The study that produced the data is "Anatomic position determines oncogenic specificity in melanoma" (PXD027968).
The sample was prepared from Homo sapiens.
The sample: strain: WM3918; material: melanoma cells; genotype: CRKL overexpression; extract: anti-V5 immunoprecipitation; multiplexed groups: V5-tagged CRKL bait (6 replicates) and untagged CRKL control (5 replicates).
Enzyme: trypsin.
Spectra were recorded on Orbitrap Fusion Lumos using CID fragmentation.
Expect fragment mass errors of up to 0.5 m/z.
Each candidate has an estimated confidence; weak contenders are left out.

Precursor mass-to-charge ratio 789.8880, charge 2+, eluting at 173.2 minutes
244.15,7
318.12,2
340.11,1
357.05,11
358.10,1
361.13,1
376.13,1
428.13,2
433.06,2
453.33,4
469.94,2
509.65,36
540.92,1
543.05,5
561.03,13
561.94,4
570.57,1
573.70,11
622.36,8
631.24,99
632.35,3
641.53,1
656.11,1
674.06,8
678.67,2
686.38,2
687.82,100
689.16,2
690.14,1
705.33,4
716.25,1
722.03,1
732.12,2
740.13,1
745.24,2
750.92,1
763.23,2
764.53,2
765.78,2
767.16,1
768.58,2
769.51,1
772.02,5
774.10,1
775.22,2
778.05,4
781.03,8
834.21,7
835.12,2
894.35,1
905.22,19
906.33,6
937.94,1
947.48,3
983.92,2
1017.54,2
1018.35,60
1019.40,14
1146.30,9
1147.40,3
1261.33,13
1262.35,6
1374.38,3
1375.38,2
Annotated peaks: {"318.12": "y2", "433.06": "y3", "543.05": "y4-H2O", "561.03": "y4", "561.94": "y4 13C", "674.06": "y5", "705.33": "b4", "745.24": "y6", "781.03": "parent-H2O++", "834.21": "b5", "835.12": "b5 13C", "905.22": "b6", "906.33": "b6 13C", "1018.35": "b7", "1019.40": "b7 13C", "1146.30": "b8", "1147.40": "b8 13C", "1261.33": "b9", "1262.35": "b9 13C", "1374.38": "b10", "1375.38": "b10 13C"}
Best candidate: (tmt)-MTDQEAIQDLW (confidence 0.99)
Theoretical neutral mass: 1577.7598 Da; Mass error: +1.0 ppm; Intensity explained: 36%; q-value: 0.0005; Neutral mass: 1577.761 Da; Termini: one end was not made by the enzyme; Order not shown by the fragments: M1-Q4